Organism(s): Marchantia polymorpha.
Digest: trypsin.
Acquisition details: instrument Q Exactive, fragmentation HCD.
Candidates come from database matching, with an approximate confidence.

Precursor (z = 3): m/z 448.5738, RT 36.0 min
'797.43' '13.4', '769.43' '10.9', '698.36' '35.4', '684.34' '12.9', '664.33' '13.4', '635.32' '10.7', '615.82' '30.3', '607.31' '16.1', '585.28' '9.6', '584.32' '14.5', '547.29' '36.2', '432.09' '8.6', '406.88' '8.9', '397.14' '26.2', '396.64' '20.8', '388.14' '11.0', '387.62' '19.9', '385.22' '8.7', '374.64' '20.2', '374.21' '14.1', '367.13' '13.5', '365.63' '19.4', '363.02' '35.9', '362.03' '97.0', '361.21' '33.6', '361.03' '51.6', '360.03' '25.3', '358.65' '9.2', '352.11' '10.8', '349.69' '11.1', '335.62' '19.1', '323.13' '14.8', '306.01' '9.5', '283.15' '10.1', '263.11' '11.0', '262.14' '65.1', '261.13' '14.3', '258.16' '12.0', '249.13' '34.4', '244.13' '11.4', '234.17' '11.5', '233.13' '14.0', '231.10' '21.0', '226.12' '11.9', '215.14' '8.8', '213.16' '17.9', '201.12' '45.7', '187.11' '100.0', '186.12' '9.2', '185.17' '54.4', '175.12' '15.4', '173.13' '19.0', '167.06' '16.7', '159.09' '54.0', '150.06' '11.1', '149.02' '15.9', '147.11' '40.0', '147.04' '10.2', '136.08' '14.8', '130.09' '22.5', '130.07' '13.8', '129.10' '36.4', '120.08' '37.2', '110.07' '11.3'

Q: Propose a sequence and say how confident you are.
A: IQRGENVWVDK
Posterior probability: 99%

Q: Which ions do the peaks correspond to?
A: y1+ 147.11; y2+ 262.14; y3+ 361.21; y4+ 547.29; y10++ 615.82; b5+ 584.32; b6+ 698.36; b6++ 349.69; b7+ 797.43; y1-H2O+ 129.10; y1-NH3+ 130.09; y2-H2O+ 244.13; y10-NH3++ 607.31; a7+ 769.43; VWV internal 385.22; immonium W 159.09

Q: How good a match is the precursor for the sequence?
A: Theoretical m/z 448.5737; mass error +0.2 ppm.